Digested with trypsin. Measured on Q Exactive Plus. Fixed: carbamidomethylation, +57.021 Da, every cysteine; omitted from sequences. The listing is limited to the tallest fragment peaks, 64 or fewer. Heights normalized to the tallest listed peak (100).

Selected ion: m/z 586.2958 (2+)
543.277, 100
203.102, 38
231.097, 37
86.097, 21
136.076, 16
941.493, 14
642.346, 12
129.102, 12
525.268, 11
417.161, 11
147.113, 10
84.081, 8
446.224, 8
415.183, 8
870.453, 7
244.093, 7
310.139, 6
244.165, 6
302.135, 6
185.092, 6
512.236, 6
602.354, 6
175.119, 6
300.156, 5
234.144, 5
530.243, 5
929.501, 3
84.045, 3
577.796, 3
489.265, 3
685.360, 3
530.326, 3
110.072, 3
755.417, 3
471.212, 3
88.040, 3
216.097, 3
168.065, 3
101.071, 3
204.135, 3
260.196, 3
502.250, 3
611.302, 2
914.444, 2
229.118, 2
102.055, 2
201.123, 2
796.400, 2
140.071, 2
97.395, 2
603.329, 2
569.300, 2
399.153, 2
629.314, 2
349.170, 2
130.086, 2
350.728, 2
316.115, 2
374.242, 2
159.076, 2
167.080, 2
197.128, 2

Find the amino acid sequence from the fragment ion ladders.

Precursor record: m/z 586.2958 | charge 2+ | neutral mass 1170.577 Da.

y series, C-terminal end first, starting from the mass of water plus a proton (19.018):
y1 147.113: +128.095 = K
y2 234.144: +87.031 = S
y3 349.170: +115.026 = D
y4 446.224: +97.054 = P
y5 543.277: +97.053 = P
y6 642.346: +99.069 = V
y8 870.453: +228.107 = a gap consistent with D + L/I, or E + V, or M + P
y9 941.493: +71.040 = A
From the final y ion to the whole peptide (MH+): 230.09 = a gap consistent with E + T, or M + V

Reading the b ions from the N-terminus, with a proton (1.007) as the start:
b2 231.097: +230.090 = a gap consistent with E + T, or M + V
b3 302.135: +71.038 = A
b4 417.161: +115.026 = D
b5 530.243: +113.082 = L/I
b6 629.314: +99.071 = V

Combined: [230.090]ADLVPPDSK. These steps give only the mass of each gap. L = Leu or Ile.

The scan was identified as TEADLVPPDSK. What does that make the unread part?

TE accounts for the 230.090 gap (calc. 230.090).
Whole peptide: calculated 1170.577 Da, measured 1170.577.

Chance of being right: 99%
Explained peaks: y5 at 543.277, a2 at 203.102, b2 at 231.097, Imm-L/I at 86.097, y9 at 941.493, y6 at 642.346, y1-H2O at 129.102, y5-H2O at 525.268, b4 at 417.161, y1 at 147.113, Imm-K-NH3 at 84.081, y4 at 446.224, y8 at 870.453, PPD internal at 310.139, b3 at 302.135, b5-H2O at 512.236, ADL internal at 300.156, y2 at 234.144, b5 at 530.243, Imm-E-H2O at 84.045, Imm-D at 88.040, a5 at 502.250, b6-H2O at 611.302, DL internal at 229.118, Imm-E at 102.055, DL-CO internal at 201.123, b4-H2O at 399.153, b6 at 629.314, y3 at 349.170, y1-NH3 at 130.086, EAD internal at 316.115, VP internal at 197.128